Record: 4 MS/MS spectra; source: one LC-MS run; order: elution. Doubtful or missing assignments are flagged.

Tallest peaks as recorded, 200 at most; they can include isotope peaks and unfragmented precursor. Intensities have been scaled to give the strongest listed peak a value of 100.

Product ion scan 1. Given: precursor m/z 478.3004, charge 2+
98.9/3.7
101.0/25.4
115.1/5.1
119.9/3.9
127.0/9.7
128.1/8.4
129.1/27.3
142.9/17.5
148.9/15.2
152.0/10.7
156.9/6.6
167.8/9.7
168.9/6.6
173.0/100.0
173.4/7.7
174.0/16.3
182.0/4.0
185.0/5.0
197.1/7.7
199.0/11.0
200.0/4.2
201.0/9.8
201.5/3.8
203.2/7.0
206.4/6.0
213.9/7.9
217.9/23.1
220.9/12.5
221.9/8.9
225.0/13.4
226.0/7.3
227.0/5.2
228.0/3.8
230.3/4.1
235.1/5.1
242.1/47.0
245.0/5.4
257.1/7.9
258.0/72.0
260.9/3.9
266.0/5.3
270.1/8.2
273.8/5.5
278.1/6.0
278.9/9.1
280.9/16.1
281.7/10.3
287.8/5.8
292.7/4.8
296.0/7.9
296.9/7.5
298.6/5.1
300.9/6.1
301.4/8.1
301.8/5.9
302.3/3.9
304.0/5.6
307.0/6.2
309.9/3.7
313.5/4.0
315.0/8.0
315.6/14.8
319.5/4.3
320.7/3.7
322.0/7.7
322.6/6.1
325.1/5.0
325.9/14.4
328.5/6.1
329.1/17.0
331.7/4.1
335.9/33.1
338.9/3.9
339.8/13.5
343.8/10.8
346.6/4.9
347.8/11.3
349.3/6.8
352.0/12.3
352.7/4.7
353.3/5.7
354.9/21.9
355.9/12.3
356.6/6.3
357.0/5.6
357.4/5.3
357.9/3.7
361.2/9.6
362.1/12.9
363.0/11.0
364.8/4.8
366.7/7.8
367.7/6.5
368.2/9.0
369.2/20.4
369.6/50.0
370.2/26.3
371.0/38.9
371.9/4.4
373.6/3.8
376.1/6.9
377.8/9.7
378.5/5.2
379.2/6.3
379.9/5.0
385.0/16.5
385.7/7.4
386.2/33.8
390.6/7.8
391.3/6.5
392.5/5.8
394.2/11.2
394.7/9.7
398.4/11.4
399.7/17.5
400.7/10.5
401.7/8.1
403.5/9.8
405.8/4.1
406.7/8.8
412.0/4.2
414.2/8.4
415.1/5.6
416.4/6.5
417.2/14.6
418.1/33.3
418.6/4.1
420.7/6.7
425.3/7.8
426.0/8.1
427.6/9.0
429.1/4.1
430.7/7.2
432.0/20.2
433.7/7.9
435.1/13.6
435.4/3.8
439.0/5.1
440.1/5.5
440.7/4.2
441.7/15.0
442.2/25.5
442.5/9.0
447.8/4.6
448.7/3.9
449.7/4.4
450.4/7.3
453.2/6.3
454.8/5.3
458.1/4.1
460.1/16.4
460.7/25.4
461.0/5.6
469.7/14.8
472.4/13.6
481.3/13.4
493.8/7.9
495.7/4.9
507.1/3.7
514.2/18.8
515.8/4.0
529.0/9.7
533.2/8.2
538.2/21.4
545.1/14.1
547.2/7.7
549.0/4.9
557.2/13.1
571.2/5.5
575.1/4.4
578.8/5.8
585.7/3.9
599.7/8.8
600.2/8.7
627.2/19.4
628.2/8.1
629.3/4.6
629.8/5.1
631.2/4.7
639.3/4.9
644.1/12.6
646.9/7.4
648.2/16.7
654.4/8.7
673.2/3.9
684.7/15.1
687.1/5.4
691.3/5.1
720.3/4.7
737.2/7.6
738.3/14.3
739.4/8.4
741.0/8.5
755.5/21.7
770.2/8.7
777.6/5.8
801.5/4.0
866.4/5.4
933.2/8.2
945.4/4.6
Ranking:
1. SLQLKKPAA, 98%
Mods: none; Cleavages seen: 5 of 8; Protein match: Aldehyde dehydrogenase family protein (H16_A1919, Q0KAF1); Residues the ladder does not order: S1-L2, P7-A9
Interpreted peaks:
* 173.0 = a2+
* 201.0 = b2+
* 258.0 = y3+
* 329.1 = b3+
* 386.2 = y4+
* 442.2 = b4+
* 514.2 = y5+
* 755.5 = y7+

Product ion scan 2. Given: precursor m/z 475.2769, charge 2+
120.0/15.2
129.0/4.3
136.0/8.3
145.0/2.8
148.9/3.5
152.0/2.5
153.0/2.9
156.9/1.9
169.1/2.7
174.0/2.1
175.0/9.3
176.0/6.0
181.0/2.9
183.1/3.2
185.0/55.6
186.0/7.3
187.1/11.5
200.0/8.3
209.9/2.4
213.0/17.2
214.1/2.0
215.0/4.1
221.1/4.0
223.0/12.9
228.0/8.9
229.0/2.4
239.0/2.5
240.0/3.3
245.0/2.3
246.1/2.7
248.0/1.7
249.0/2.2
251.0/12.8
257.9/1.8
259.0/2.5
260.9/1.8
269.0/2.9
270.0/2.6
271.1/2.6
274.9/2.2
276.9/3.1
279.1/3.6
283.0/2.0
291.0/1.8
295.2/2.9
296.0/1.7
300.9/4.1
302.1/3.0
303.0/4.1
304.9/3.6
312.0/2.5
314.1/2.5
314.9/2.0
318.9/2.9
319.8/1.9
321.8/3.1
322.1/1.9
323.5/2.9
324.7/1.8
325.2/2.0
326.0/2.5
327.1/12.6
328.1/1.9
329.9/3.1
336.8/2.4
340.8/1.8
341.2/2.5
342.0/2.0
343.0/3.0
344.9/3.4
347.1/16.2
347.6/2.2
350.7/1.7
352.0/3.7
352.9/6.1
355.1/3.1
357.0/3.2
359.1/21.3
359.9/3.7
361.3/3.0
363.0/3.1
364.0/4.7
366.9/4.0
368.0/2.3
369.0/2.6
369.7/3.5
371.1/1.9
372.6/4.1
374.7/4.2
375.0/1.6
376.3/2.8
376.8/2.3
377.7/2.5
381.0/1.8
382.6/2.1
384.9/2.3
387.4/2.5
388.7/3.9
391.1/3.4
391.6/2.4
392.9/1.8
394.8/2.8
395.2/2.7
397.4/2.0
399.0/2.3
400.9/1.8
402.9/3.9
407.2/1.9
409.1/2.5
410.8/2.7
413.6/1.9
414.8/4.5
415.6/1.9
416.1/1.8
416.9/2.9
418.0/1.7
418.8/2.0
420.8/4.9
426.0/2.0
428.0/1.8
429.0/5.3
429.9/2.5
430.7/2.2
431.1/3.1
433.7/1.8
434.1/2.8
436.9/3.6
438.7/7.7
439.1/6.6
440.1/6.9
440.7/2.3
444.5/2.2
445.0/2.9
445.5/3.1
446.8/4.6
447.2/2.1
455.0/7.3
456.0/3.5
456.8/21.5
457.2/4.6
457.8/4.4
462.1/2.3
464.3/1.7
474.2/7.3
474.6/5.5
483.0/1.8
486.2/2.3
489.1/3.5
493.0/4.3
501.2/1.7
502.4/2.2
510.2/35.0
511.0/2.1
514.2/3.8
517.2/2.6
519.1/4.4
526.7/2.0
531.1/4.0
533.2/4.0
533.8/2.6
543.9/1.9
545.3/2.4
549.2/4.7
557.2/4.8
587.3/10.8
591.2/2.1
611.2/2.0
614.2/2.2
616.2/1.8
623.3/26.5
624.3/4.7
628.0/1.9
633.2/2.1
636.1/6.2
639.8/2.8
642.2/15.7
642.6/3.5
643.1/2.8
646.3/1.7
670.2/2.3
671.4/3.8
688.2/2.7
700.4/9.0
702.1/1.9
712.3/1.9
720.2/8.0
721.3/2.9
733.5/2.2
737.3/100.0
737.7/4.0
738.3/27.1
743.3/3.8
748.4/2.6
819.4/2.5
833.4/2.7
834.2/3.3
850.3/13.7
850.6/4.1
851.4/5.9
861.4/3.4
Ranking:
1. VLNLYTAR, 90%
Mods: none; Cleavages seen: 7 of 7; Protein match: ABC-type transporter, periplasmic component: FeTfamily (H16_A0759, Q0KDL4); Residues the ladder does not order: none
Interpreted peaks:
* 136.0 = immonium Y
* 175.0 = y1+
* 185.0 = a2+
* 213.0 = b2+
* 228.0 = y2-H2O+
* 246.1 = y2+
* 327.1 = b3+
* 347.1 = y3+
* 440.1 = b4+
* 510.2 = y4+
* 511.0 = y4+ 13C
* 623.3 = y5+
* 624.3 = y5+ 13C
* 720.2 = y6-NH3+
* 721.3 = y6-NH3+ 13C
* 737.3 = y6+
* 850.3 = y7+

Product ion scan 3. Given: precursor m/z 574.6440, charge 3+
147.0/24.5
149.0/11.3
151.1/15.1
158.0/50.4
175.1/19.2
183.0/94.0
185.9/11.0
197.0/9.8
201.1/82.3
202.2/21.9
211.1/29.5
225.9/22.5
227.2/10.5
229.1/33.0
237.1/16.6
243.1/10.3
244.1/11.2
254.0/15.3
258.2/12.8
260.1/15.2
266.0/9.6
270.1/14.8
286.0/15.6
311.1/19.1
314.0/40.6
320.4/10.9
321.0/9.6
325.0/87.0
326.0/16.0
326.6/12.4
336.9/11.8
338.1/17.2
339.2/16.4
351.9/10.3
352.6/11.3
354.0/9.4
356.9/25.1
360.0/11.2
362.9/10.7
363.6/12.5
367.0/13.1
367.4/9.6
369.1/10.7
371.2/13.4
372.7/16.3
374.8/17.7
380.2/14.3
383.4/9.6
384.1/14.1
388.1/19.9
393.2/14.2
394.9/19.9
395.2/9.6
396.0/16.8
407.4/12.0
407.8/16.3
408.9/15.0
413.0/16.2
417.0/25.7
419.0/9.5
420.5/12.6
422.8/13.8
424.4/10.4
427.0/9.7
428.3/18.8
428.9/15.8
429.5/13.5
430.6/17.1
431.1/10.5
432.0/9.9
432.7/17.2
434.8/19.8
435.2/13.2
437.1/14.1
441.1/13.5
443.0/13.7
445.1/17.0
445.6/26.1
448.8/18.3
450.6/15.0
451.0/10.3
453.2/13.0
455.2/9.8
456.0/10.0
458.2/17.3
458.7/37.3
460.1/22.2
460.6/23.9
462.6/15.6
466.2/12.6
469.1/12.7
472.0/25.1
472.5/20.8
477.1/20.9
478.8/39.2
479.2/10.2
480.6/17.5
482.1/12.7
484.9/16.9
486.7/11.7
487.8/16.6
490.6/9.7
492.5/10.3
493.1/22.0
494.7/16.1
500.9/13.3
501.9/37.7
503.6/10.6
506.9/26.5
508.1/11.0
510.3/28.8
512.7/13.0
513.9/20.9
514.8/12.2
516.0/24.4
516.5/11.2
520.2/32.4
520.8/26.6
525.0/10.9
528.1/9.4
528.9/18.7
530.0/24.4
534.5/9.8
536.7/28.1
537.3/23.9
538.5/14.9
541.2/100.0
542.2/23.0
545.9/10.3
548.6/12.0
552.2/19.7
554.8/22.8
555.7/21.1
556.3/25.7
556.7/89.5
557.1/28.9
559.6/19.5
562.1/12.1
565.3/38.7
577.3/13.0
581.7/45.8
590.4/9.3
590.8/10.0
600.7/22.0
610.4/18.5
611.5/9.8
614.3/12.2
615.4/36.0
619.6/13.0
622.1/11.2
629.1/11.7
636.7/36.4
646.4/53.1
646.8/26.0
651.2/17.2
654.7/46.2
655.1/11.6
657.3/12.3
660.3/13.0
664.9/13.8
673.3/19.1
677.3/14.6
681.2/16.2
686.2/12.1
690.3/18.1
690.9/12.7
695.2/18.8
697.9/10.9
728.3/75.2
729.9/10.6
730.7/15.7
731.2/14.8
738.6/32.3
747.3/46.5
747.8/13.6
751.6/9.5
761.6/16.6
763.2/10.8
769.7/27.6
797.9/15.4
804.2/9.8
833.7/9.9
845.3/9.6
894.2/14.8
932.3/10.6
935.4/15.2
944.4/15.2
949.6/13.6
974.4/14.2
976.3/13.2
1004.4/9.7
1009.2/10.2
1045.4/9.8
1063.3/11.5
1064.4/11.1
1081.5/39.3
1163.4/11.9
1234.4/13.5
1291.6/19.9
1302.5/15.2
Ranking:
1. EVNAQVHTDLLNQLK, 99%
Mods: none; Cleavages seen: 11 of 14; Protein match: ATP synthase subunit b (atpF, Q0K5M3); Residues the ladder does not order: E1-V2, N3-A4, T8-D9
Interpreted peaks:
* 147.0 = y1+
* 201.1 = a2+
* 229.1 = b2+
* 260.1 = y2+
* 325.0 = b3-H2O+
* 388.1 = y3+
* 501.9 = y4+
* 541.2 = y9++
* 590.8 = y10++
* 615.4 = y5+
* 654.7 = y11++
* 728.3 = y6+
* 747.3 = y13++
* 944.4 = y8+
* 1081.5 = y9+

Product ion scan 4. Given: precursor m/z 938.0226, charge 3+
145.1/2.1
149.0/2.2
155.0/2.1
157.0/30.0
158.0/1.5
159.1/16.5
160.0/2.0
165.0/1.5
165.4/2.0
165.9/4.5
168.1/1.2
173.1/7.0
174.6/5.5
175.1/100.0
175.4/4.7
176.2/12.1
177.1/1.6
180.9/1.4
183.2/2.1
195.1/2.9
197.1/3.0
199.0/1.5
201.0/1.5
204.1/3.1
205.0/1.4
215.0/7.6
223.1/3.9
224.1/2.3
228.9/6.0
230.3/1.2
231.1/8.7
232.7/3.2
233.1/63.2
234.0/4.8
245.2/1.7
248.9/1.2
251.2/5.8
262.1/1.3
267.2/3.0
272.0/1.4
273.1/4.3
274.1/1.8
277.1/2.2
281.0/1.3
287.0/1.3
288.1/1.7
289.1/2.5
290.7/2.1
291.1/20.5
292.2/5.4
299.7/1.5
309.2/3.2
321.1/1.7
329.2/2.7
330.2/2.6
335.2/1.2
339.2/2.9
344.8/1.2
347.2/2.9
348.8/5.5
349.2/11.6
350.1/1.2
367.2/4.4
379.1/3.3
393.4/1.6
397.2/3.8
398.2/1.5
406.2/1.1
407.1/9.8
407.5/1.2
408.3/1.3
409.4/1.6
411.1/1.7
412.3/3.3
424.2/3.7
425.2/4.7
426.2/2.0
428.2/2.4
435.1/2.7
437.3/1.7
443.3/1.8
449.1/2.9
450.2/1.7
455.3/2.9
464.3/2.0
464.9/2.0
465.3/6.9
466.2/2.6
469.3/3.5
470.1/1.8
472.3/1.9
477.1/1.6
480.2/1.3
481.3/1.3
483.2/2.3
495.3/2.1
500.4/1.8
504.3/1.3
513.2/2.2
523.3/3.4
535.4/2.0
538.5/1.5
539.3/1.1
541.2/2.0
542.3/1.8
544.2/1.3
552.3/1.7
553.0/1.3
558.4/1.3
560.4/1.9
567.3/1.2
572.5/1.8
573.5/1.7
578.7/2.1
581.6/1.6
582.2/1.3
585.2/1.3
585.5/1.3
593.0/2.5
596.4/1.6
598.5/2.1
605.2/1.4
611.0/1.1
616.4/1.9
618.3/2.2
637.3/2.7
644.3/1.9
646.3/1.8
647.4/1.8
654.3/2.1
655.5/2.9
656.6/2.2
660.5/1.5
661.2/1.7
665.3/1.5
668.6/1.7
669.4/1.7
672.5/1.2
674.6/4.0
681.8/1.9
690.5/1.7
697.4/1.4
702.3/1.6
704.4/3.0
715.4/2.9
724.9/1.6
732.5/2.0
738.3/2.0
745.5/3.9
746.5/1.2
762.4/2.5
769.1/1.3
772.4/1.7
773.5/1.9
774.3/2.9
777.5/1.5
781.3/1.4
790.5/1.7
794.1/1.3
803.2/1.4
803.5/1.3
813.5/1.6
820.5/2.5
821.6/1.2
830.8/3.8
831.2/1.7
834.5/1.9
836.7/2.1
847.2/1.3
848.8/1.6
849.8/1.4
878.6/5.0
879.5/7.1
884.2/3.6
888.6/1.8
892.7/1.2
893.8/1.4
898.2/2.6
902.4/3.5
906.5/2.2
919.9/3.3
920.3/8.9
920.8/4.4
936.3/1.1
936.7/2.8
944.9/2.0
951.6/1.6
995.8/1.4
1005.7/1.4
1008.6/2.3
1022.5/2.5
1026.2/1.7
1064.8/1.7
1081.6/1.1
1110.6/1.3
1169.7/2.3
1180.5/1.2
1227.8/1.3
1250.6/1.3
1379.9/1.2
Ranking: not identified

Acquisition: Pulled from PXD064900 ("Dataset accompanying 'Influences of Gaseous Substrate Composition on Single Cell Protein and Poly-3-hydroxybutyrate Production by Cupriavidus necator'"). The origin of the sample is Cupriavidus necator H16. The sample: strain: H16 (ATCC 17699); material: cell pellet; medium: defined minimal medium DSM 55 modified. Protease for the digest: trypsin. Spectra from Orbitrap Fusion Lumos. MS2 resolution: low (0.5 m/z tolerance).